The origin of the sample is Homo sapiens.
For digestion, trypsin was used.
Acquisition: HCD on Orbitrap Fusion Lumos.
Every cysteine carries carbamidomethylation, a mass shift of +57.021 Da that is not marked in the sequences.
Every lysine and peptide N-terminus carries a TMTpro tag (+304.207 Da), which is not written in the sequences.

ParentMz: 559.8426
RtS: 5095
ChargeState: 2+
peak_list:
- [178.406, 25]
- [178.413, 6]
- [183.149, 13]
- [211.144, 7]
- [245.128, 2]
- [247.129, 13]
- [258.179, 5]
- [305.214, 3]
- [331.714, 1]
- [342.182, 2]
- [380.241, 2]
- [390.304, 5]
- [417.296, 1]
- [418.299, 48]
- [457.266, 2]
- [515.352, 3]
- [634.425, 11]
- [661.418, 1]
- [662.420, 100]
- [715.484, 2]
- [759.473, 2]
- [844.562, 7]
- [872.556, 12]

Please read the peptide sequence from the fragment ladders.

From precursor m/z 559.8426 and charge 2+, the neutral mass comes to 1117.671 Da.

b series | from N-terminus | start H+ (1.007):
b1 418.299: +417.292 = L/I with the terminal +304.21
b2 515.352: +97.053 = P
b3 662.420: +147.068 = F
b4 759.473: +97.053 = P
b5 872.556: +113.083 = L/I
MH+ less water exceeds the last b ion by 228.11, corresponding to a mass that would fit D + L/I, or E + V, or M + P

Combined: LPFPL(228.11 Da). These steps give only the mass of each gap. Each L may be isoleucine.

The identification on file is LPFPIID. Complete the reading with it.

228.11: ID, 228.111 by calculation
Total: 1117.671 Da calculated, 1117.671 Da from the precursor.

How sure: 98%
Assignments: y2 (247.129), y4 (457.266), b1 (418.299), b2 (515.352), b3 (662.420), b4 (759.473), b5 (872.556), a1 (390.304), a3 (634.425), a5 (844.562), internal-PI-CO (183.149), internal-PI (211.144), internal-PF (245.128), internal-PFP (342.182), intact tag (305.214)